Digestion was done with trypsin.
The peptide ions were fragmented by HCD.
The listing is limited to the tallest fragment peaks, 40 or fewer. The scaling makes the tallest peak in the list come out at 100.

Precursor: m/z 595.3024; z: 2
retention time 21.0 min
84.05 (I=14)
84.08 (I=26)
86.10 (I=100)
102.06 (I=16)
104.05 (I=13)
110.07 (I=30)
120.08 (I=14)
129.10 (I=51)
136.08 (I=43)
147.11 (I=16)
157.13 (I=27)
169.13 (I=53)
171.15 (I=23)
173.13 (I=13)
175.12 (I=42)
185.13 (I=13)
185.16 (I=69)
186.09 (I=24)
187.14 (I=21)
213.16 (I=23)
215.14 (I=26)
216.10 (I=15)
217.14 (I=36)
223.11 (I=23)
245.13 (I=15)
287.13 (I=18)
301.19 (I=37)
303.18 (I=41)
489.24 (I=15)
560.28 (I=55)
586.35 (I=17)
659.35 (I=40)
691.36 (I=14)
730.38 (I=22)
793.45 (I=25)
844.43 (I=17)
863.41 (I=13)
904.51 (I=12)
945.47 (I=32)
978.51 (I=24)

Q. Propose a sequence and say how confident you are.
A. LMTNAVAADAGR
How sure: 0.99

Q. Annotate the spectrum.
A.
- 86.10: imm L/I
- 104.05: imm M
- 175.12: y1
- 217.14: a2
- 245.13: b2
- 287.13: internal TNA
- 303.18: y3
- 489.24: y5
- 560.28: y6
- 659.35: y7
- 730.38: y8
- 844.43: y9
- 945.47: y10